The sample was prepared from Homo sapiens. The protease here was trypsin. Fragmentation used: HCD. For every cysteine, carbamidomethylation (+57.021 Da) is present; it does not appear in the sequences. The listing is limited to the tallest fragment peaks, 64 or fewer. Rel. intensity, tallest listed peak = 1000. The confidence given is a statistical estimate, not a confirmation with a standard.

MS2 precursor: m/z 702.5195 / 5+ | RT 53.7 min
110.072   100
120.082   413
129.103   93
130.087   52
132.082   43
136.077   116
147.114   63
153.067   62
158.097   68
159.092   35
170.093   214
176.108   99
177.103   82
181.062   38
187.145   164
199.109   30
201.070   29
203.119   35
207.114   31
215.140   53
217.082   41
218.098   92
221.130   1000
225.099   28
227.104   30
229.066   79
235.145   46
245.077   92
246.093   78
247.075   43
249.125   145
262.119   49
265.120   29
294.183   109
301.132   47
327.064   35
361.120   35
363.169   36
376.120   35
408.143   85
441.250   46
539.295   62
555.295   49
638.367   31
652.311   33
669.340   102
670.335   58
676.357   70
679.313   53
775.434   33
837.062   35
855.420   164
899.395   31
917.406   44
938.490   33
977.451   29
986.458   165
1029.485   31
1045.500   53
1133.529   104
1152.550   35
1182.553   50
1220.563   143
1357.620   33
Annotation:
147.114	y1
294.183	y2
441.250	y3
221.130	y3^2
555.295	y4
669.340	y5
855.420	y6
986.458	y7
1133.529	y8
1220.563	y9
1357.620	y10
679.313	y10^2
917.406	y14^2
837.062	y20^3
249.125	b2
363.169	b3
129.103	y1-H2O
130.087	y1-NH3
652.311	y5-NH3
199.109	internal-PE-CO
217.082	internal-ES
218.098	internal-NM-CO
225.099	internal-HS
227.104	internal-PE
245.077	internal-DE
246.093	internal-NM
247.075	internal-MD
262.119	internal-FN
301.132	internal-YH
361.120	internal-NMD
376.120	internal-MDE
408.143	internal-DEY
110.072	H immonium
120.082	F immonium
136.077	Y immonium
159.092	W immonium
Proposed peptide: TFNMDEYVGLPRDHPESYHSFMWNNFFK
Posterior probability: 0.99
Mods: none; Molecular formula: C162H218N40O45S2; Theoretical neutral mass: 3507.5441 Da; Cleavages seen: 14 of 27; Protein match: Glucosamine-6-phosphate deaminase 1 (GNPDA1, P46926); Residues: 68-95; Taxon: Homo sapiens; Order not shown by the fragments: T1-F2, M4-V8, G9-H14, P15-Y18